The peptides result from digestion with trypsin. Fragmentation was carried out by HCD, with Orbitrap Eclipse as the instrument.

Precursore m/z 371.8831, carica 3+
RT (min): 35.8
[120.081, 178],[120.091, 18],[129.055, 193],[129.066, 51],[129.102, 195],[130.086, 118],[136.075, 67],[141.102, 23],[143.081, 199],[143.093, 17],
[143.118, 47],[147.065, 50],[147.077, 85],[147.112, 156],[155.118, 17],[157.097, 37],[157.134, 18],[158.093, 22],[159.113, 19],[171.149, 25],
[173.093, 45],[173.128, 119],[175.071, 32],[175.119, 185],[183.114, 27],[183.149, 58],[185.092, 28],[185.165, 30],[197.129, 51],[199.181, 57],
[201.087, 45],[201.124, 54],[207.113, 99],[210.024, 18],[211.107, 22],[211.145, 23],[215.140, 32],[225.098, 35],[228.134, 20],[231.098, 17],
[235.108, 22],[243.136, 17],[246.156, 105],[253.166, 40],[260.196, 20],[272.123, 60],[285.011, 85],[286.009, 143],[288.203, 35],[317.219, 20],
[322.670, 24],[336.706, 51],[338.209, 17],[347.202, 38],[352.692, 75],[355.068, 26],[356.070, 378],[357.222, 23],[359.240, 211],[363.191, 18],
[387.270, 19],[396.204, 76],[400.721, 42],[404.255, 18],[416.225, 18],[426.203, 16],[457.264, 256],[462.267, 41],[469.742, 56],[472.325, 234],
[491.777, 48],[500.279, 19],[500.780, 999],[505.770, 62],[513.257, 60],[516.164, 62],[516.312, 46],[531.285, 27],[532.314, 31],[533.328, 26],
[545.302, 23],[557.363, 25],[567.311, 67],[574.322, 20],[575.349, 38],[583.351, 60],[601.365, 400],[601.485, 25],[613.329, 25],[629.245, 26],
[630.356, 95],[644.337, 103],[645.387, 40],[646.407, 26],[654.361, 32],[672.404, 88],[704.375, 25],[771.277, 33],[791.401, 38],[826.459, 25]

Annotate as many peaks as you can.
175.119 = y1 +R; 246.156 = y2 +A; 347.202 = y3 +T; 644.337 = y6 +PAE; 322.670 = y6++; 400.721 = y7++ +R; 457.264 = y8++ +L; 500.780 = y9++ +S; 201.124 = b2 +LS; 158.093 = y1-NH3; 491.777 = y9-H2O++; 183.114 = b2-H2O; 173.128 = a2; 357.222 = SLR internal

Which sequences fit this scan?
1) LSLRPAETAR (0.99)
Probable co-eluting peptide: SSFSHYSGLK (3+), giving 147.112 = y1; 175.071 = b2; 260.196 = y2; 317.219 = y3; 567.311 = y5; 704.375 = y6; 791.401 = y7